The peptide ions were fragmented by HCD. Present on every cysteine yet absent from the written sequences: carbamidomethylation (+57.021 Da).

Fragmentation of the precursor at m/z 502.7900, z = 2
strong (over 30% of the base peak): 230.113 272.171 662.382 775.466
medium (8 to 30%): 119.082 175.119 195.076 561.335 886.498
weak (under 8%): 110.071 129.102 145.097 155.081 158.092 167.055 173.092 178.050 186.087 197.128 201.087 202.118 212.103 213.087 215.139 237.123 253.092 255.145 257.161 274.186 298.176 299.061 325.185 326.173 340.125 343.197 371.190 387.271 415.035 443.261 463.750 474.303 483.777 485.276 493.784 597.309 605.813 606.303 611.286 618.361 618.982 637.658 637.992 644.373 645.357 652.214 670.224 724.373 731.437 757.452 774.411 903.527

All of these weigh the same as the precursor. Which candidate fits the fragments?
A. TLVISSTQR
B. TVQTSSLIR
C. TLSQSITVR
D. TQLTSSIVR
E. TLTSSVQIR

Chosen: D (TQLTSSIVR). For the b and y ions, the match counts are 3 for A, 2 for B, 4 for C, 10 for D and 3 for E.

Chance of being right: 99%
Fragment annotation: 158.092 y(1)-NH3 | 175.119 y(1) | 197.128 int. LT-H2O | 202.118 a(2) | 212.103 b(2)-H2O | 213.087 b(2)-NH3 | 215.139 int. LT | 230.113 b(2) | 257.161 y(2)-NH3 | 274.186 y(2) | 325.185 b(3)-H2O | 326.173 b(3)-NH3 | 343.197 b(3) | 387.271 y(3) | 443.261 y(8)-H2O++ | 474.303 y(4) | 493.784 precursor-H2O++ | 561.335 y(5) | 644.373 y(6)-H2O | 645.357 y(6)-NH3 | 662.382 y(6) | 757.452 y(7)-H2O | 775.466 y(7) | 886.498 y(8)-NH3 | 903.527 y(8)